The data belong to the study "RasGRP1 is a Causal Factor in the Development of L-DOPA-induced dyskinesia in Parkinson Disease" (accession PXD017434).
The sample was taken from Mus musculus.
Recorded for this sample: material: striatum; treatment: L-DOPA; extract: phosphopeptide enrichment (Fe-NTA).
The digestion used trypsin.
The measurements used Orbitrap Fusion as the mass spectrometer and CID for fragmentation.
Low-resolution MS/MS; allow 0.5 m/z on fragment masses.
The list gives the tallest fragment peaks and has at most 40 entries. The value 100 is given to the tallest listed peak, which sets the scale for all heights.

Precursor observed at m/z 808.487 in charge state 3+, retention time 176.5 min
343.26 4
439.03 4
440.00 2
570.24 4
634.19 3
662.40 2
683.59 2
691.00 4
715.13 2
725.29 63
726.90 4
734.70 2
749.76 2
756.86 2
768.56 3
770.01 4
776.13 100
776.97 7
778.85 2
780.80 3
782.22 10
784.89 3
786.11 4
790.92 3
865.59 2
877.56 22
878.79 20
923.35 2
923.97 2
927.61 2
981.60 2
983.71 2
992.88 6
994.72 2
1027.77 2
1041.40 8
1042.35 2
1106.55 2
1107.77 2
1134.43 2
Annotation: 683.59 = y4, 877.56 = y6 +PP, 1041.40 = y14^2, 343.26 = b1 +[TMT6plex]-L, 634.19 = b7^2, 725.29 = b9-H3PO4^2, 776.13 = precursor-H3PO4^3
Leading candidate: [TMT6plex]-LPC[Carbamidomethyl]LPVK[TMT6plex]LS[Phospho]PPLPPK[TMT6plex]
ID confidence: 99%
Modifications: a TMT 6/10/11-plex tag on the N-terminus, carbamidomethylation on C3, a TMT 6/10/11-plex tag on K7, phosphorylation on S9 and a TMT 6/10/11-plex tag on K15
Theoretical neutral mass: 2422.4395 Da
Cleavages seen: 4 of 14
From protein: Phosphatase and actin regulator 1 (Phactr1, Q2M3X8)
Observed mass: 2422.439 Da
Order not shown by the fragments: P2-K7, L8-S9, L12-K15